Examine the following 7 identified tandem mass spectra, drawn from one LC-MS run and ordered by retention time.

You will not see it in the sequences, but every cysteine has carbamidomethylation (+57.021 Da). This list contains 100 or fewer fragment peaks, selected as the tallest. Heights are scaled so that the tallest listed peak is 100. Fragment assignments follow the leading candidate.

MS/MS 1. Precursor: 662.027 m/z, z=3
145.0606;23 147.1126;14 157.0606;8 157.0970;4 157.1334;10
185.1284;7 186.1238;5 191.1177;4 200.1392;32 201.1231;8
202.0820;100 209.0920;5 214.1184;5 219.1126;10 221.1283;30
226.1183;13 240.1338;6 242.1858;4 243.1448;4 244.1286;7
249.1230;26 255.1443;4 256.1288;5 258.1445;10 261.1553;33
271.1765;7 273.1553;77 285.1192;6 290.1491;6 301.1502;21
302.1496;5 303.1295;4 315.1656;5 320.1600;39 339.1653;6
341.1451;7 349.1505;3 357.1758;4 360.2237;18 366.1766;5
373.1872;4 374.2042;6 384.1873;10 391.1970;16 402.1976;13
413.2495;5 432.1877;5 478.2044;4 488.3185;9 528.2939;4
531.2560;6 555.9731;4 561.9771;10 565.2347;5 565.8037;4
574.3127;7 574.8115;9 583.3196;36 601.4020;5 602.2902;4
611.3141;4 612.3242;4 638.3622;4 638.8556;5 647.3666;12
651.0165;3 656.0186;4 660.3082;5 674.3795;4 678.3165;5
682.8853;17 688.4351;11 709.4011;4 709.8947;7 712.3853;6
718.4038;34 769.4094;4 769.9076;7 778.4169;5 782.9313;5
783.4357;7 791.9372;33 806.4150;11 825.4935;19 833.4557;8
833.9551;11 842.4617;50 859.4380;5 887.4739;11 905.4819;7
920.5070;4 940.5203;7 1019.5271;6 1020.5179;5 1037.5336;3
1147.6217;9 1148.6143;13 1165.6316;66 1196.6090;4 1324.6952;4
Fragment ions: y1 +K = 147.1126, y2 +N = 261.1553, y3 +V = 360.2237, y4 +K = 488.3185, y5 +L = 601.4020, y6 +S = 688.4351, y7 +H = 825.4935, y7++ = 413.2495, y8 +D = 940.5203, y10 +PQ = 1165.6316, y10++ = 583.3196, y11++ +K = 647.3666, y12++ +A = 682.8853, y13++ +A = 718.4038, y14++ +F = 791.9372, y15++ +T = 842.4617, y17++ +GV = 920.5070, b2 +SG = 145.0606, b3 +G = 202.0820, b4 +V = 301.1502, b5 +T = 402.1976, y2-H2O = 243.1448, y2-NH3 = 244.1286, y10-H2O = 1147.6217, y10-NH3 = 1148.6143, y10-H2O++ = 574.3127, y10-NH3++ = 574.8115, y11-H2O++ = 638.3622, y11-NH3++ = 638.8556, y13-H2O++ = 709.4011, y13-NH3++ = 709.8947, y14-H2O++ = 782.9313, y15-H2O++ = 833.4557, y15-NH3++ = 833.9551, b5-H2O = 384.1873, b6-H2O = 531.2560, b7-H2O = 602.2902, a4 = 273.1553, a5 = 374.2042, precursor-H2O+++ = 656.0186, internal-GV = 157.0970, internal-VN-CO = 186.1238, internal-FA-CO = 191.1177, internal-AK = 200.1392, internal-VT = 201.1231, internal-VN = 214.1184, internal-FA = 219.1126, internal-TF-CO = 221.1283, internal-PQ = 226.1183, internal-GVT-H2O = 240.1338, internal-LK = 242.1858, internal-TF = 249.1230, internal-GVT = 258.1445, internal-AAK = 271.1765, internal-FAA = 290.1491, internal-TFA-H2O = 302.1496, internal-GGVT = 315.1656, internal-TFA = 320.1600, internal-PQD = 341.1451, internal-TFAA = 391.1970, internal-PQDH = 478.2044, internal-PQDHS = 565.2347, internal-PQDHSL = 678.3165, y14-H2O++ iso1 = 783.4357
Best match: SGGVTFAAKPQDHSLKVNK - very high, 99%

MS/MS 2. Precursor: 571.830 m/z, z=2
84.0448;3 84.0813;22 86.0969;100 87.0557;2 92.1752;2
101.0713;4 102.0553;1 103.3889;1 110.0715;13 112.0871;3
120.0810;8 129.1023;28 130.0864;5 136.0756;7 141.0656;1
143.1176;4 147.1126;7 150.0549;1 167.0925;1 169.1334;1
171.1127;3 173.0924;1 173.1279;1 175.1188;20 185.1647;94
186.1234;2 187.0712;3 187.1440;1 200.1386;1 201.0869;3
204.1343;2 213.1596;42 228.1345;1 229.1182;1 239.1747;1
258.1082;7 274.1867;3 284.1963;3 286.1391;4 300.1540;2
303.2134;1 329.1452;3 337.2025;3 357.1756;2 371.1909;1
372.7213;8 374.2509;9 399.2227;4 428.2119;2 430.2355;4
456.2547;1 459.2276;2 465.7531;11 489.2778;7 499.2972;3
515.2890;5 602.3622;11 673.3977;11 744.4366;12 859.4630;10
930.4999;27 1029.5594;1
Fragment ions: y1 +R = 175.1188, y2 +K = 303.2134, y3 +A = 374.2509, y4 +D = 489.2778, y5 +L = 602.3622, y6 +A = 673.3977, y6++ = 337.2025, y7 +A = 744.4366, y7++ = 372.7213, y8 +D = 859.4630, y8++ = 430.2355, y9 +A = 930.4999, y9++ = 465.7531, y10 +V = 1029.5594, y10++ = 515.2890, b2 +IV = 213.1596, b3 +A = 284.1963, b4 +D = 399.2227, a2 = 185.1647, internal-VA-CO = 143.1176, internal-VA = 171.1127, internal-AD = 187.0712, internal-AK = 200.1386, internal-LD = 229.1182, internal-ADA = 258.1082, internal-VAD = 286.1391, internal-ALD = 300.1540, internal-ADAA = 329.1452, internal-VADA = 357.1756, internal-DAAL = 371.1909, Imm-K-NH3 = 84.0813, Imm-L/I = 86.0969, Imm-R-NH3 = 112.0871
Best match: IVADAALDAKR - very high, 99%

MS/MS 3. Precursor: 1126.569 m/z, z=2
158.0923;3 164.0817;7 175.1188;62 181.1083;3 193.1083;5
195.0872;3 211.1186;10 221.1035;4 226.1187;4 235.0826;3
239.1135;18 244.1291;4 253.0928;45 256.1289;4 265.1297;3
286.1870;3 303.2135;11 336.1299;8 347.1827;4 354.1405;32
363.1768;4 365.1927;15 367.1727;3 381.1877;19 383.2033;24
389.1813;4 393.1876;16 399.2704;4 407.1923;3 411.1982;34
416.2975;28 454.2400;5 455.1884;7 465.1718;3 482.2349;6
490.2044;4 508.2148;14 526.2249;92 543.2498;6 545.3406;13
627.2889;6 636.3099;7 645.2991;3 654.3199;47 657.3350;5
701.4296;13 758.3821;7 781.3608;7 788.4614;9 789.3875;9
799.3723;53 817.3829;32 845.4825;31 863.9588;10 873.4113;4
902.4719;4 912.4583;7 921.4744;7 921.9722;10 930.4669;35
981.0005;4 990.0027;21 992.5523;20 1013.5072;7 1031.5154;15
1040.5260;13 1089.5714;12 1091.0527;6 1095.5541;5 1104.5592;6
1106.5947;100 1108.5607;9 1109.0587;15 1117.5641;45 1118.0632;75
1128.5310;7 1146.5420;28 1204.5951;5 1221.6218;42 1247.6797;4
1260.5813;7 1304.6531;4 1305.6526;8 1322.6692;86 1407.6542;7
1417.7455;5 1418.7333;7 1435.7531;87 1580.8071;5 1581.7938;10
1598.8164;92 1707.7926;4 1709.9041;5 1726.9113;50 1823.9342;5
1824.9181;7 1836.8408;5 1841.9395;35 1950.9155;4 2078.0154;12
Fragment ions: y1 +R = 175.1188, y2 +K = 303.2135, y3 +L = 416.2975, y4 +E = 545.3406, y6 +GV = 701.4296, y7 +S = 788.4614, y8 +G = 845.4825, y9 +F = 992.5523, y10 +N = 1106.5947, y11 +D = 1221.6218, y12 +T = 1322.6692, y13 +L = 1435.7531, y14 +Y = 1598.8164, y15 +K = 1726.9113, y15++ = 863.9588, y16 +D = 1841.9395, y16++ = 921.4744, y17++ +H = 990.0027, y18++ +T = 1040.5260, y19++ +T = 1091.0527, b4 = 411.1982, b5 +D = 526.2249, b6 +K = 654.3199, b7 +Y = 817.3829, b8 +L = 930.4669, b9 +T = 1031.5154, b10 +D = 1146.5420, b11 +N = 1260.5813, b12 +F = 1407.6542, b16 = 1707.7926, b17 +E = 1836.8408, b19 +LK = 2078.0154, y1-NH3 = 158.0923, y2-NH3 = 286.1870, y3-NH3 = 399.2704, y10-NH3 = 1089.5714, y11-NH3 = 1204.5951, y12-H2O = 1304.6531, y12-NH3 = 1305.6526, y13-H2O = 1417.7455, y13-NH3 = 1418.7333, y14-H2O = 1580.8071, y14-NH3 = 1581.7938, y16-H2O = 1823.9342, y16-NH3 = 1824.9181, y17-H2O++ = 981.0005, b3-H2O = 256.1289, b4-H2O = 393.1876, b5-H2O = 508.2148, b6-H2O = 636.3099, b7-H2O = 799.3723, b8-H2O = 912.4583, b9-H2O = 1013.5072, b10-H2O = 1128.5310, a4 = 383.2033, a7 = 789.3875, a8 = 902.4719, precursor-H2O++ = 1117.5641, precursor-NH3++ = 1118.0632, internal-TH-CO = 211.1186, internal-TH-H2O = 221.1035, internal-TH = 239.1135, internal-DK = 244.1291, internal-HD = 253.0928, internal-THD-H2O = 336.1299, internal-THD = 354.1405, internal-HDK = 381.1877, internal-DKY = 407.1923, internal-TTHD = 455.1884, internal-THDK = 482.2349, y16++ iso1 = 921.9722
Best match: ATTHDKYLTDNFGSGVELKR - very high, 99%

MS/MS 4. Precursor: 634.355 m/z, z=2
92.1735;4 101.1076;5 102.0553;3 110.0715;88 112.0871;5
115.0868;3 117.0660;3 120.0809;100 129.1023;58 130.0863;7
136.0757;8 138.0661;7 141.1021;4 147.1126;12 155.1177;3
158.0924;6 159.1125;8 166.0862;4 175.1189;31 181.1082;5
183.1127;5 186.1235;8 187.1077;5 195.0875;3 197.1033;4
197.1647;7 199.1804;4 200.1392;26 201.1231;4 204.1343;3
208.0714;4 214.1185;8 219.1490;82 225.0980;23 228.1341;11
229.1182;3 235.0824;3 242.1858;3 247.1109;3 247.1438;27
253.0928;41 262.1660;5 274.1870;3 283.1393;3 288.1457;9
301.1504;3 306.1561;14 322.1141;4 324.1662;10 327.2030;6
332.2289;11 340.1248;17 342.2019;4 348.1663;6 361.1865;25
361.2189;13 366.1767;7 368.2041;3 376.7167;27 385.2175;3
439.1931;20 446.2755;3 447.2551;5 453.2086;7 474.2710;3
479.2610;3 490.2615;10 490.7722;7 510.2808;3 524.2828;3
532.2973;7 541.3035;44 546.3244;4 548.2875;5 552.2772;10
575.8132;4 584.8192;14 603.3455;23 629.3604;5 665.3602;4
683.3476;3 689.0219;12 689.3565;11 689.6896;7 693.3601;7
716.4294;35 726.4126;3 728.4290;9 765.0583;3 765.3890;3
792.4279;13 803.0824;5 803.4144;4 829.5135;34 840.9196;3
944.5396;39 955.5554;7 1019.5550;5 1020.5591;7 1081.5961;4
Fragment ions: y1 +R = 175.1189, y2 +V = 274.1870, y3 +S = 361.2189, y4 +E = 490.2615, y5 +I = 603.3455, y6 +I = 716.4294, y7 +I = 829.5135, y8 +D = 944.5396, y9 +H = 1081.5961, y9++ = 541.3035, y10++ +S = 584.8192, b2 +VS = 187.1077, b3 +H = 324.1662, b4 +D = 439.1931, b5 +I = 552.2772, b6 +I = 665.3602, y1-NH3 = 158.0924, y9-H2O++ = 532.2973, y10-H2O++ = 575.8132, b3-H2O = 306.1561, a2 = 159.1125, a5 = 524.2828, internal-SHD-H2O = 322.1141, internal-SHD = 340.1248, internal-DII = 342.2019, internal-HDI = 366.1767, internal-SHDI = 453.2086, internal-HDII = 479.2610, Imm-E = 102.0553, Imm-H = 110.0715, Imm-R-NH3 = 112.0871
Best match: VSHDIIIESVR - very high, 99%
Apparently also in the isolation window: FVNIVM[+15.9949]VDGKK/2 at m/z 633.35, with y1 = 147.1126, b2 = 247.1438, y3 = 332.2289, b3 = 361.1865, y4 = 447.2551, b4 = 474.2710, y5 = 546.3244, y6 = 693.3601, y7 = 792.4279, y9 = 1019.5550

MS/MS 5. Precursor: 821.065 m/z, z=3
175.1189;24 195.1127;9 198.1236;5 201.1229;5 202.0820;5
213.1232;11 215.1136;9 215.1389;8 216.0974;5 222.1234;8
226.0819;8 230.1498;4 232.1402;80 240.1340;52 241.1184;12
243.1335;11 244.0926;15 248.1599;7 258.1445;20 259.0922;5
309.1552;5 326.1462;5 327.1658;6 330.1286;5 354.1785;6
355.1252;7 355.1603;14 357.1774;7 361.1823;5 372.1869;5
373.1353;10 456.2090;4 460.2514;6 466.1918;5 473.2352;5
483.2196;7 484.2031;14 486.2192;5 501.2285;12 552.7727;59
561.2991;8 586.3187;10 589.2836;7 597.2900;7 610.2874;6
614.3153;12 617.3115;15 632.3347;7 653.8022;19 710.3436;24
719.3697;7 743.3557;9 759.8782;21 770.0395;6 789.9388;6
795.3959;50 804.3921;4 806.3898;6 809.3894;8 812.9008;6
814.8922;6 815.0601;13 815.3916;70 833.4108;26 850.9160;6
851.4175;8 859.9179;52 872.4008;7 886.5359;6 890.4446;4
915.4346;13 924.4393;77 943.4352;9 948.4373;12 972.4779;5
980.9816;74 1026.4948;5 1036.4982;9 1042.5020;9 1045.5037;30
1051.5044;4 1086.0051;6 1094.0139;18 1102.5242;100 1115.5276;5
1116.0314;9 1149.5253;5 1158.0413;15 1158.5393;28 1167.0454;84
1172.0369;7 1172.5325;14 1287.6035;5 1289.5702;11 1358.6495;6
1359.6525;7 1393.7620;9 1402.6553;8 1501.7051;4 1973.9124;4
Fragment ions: y1 +R = 175.1189, y2 +G = 232.1402, y3 +E = 361.1823, y4 +V = 460.2514, y5 +T = 561.2991, y6 +A = 632.3347, y7 +S = 719.3697, y8 +N = 833.4108, y9 +D = 948.4373, y10++ +R = 552.7727, y11++ +D = 610.2874, y12++ +S = 653.8022, y13++ +L = 710.3436, y14++ +V = 759.8782, y15++ +A = 795.3959, y16++ +E = 859.9179, y17++ +E = 924.4393, y18++ +L = 980.9816, y19++ +E = 1045.5037, y20++ +N = 1102.5242, y21++ +E = 1167.0454, b2 +KE = 258.1445, b3 +N = 372.1869, b4 +E = 501.2285, b5 +L = 614.3153, b6 +E = 743.3557, b7 +E = 872.4008, b8 +A = 943.4352, b9 +V = 1042.5020, b14++ = 814.8922, b16++ +NS = 915.4346, b20++ = 1115.5276, y2-NH3 = 215.1136, y12-NH3 = 1289.5702, y13-NH3 = 1402.6553, y16-H2O++ = 850.9160, y19-H2O++ = 1036.4982, y20-NH3++ = 1094.0139, y21-H2O++ = 1158.0413, y21-NH3++ = 1158.5393, b2-H2O = 240.1340, b2-NH3 = 241.1184, b3-H2O = 354.1785, b3-NH3 = 355.1603, b4-H2O = 483.2196, b4-NH3 = 484.2031, b5-NH3 = 597.2900, a2 = 230.1498, a4 = 473.2352, a5 = 586.3187, precursor-H2O+++ = 815.0601, precursor-NH3+++ = 815.3916, internal-LS = 201.1229, internal-NS = 202.0820, internal-EL-CO = 215.1389, internal-EN-CO = 216.0974, internal-EN-H2O = 226.0819, internal-EL = 243.1335, internal-EN = 244.0926, internal-EE = 259.0922, internal-EEA = 330.1286, internal-ENE-H2O = 355.1252, internal-NEL = 357.1774, internal-ENE = 373.1353, internal-ENEL = 486.2192, y16-H2O++ iso1 = 851.4175, b20++ iso1 = 1116.0314
Best match: KENELEEAVLSDRDNSATVEGR - very high, 99%

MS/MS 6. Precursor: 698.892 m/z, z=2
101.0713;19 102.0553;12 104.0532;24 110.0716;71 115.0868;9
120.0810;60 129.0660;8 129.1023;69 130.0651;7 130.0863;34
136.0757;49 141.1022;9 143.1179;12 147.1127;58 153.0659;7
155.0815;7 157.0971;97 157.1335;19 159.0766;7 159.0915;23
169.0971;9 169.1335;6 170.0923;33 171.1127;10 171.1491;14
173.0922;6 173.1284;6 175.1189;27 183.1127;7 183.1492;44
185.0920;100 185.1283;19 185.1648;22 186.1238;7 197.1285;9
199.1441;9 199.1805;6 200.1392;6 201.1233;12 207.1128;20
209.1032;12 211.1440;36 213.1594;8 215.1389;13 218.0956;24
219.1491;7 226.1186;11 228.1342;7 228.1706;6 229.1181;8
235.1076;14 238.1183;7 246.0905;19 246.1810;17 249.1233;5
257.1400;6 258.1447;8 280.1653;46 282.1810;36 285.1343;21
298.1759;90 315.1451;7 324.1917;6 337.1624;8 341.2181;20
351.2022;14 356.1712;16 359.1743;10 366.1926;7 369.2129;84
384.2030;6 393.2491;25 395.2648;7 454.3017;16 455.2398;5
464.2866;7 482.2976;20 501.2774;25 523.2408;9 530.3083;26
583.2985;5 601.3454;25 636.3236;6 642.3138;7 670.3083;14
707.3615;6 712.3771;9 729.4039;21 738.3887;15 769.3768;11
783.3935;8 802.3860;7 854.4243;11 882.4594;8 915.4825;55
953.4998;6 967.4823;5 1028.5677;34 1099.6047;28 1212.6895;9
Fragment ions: y1 +K = 147.1127, y2 +V = 246.1810, y3 +F = 393.2491, y4 +H = 530.3083, y5 +A = 601.3454, y6 +Q = 729.4039, y7 +W = 915.4825, y8 +L = 1028.5677, y9 +A = 1099.6047, y10 +L = 1212.6895, b2 +SP = 185.0920, b3 +L = 298.1759, b4 +A = 369.2129, b5 +L = 482.2976, y1-H2O = 129.1023, y1-NH3 = 130.0863, y2-H2O = 228.1706, y6-NH3 = 712.3771, b3-H2O = 280.1653, b4-H2O = 351.2022, b5-H2O = 464.2866, a2 = 157.0971, a4 = 341.2181, a5 = 454.3017, internal-LA-CO = 157.1335, internal-PL-CO = 183.1492, internal-LA = 185.1283, internal-AH = 209.1032, internal-PL = 211.1440, internal-HF-CO = 257.1400, internal-PLA = 282.1810, internal-HF = 285.1343, internal-WQ = 315.1451, internal-QAH = 337.1624, internal-AHF = 356.1712, internal-HFV = 384.2030, internal-PLAL = 395.2648, internal-AHFV = 455.2398, internal-WQAH = 523.2408, Imm-Q = 101.0713, Imm-H = 110.0716, Imm-F = 120.0810, Imm-W = 159.0915
Best match: SPLALWQAHFVK - very high, 99%

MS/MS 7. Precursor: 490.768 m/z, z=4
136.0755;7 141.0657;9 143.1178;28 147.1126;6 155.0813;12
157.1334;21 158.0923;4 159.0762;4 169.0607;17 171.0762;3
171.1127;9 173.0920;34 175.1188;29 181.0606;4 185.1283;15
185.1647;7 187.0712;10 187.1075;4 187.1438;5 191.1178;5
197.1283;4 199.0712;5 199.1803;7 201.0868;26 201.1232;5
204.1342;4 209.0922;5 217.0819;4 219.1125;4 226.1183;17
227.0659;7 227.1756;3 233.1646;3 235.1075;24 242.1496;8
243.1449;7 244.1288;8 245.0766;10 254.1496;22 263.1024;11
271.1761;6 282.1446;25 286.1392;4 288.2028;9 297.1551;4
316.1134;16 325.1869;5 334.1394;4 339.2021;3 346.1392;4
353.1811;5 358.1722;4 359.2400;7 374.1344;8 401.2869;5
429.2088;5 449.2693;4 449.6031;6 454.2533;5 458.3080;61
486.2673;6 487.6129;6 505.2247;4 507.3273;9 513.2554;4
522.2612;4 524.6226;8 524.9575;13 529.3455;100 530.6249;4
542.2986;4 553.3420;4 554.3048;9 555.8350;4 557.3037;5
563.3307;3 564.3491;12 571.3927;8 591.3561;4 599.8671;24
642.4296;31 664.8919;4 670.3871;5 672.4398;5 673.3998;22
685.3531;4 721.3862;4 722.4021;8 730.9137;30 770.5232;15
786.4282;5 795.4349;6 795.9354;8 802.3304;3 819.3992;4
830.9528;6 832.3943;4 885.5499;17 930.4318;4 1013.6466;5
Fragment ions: y1 +R = 175.1188, y2 +L = 288.2028, y3 +L = 401.2869, y4 +G = 458.3080, y5 +A = 529.3455, y6 +I = 642.4296, y7 +K = 770.5232, y8 +D = 885.5499, y9 +K = 1013.6466, y9++ = 507.3273, y10++ +N = 564.3491, y11++ +A = 599.8671, y12++ +F = 673.3998, y12+++ = 449.2693, y13++ +D = 730.9137, y13+++ = 487.6129, y14++ +E = 795.4349, y14+++ = 530.6249, y15++ +A = 830.9528, y15+++ = 554.3048, b2 +EG = 187.0712, y1-NH3 = 158.0923, y2-NH3 = 271.1761, y10-NH3++ = 555.8350, y11-NH3++ = 591.3561, y12-NH3++ = 664.8919, y13-NH3++ = 722.4021, y14-H2O++ = 786.4282, b2-H2O = 169.0607, b3-H2O = 282.1446, b4-H2O = 353.1811, a2 = 159.0762, precursor-H2O++++ = 486.2673, internal-GL-CO = 143.1178, internal-LA-CO = 157.1334, internal-GL = 171.1127, internal-AE-CO = 173.0920, internal-LA = 185.1283, internal-FA-CO = 191.1178, internal-LL-CO = 199.1803, internal-AE = 201.0868, internal-ED-CO = 217.0819, internal-FA = 219.1125, internal-ED-H2O = 227.0659, internal-LL = 227.1756, internal-DF-CO = 235.1075, internal-GLA = 242.1496, internal-NK = 243.1449, internal-KD = 244.1288, internal-ED = 245.0766, internal-DF = 263.1024, internal-AED = 316.1134, internal-DFA = 334.1394, internal-NKD = 358.1722, internal-ANKD = 429.2088, y12+++ iso1 = 449.6031, y14++ iso1 = 795.9354
Best match: EGLAEDFANKDKIAGLLR - very high, 99%

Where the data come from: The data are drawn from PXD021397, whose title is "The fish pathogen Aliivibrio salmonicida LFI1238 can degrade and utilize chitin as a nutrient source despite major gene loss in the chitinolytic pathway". Biological source: Aliivibrio salmonicida LFI1238. Sample conditions: strain: LFI1238; medium: minimal medium with 1% beta-chitin as sole carbon source; time: mid-exponential phase. The digestion used trypsin. For these measurements the instrument was Q Exactive and fragmentation was done by HCD.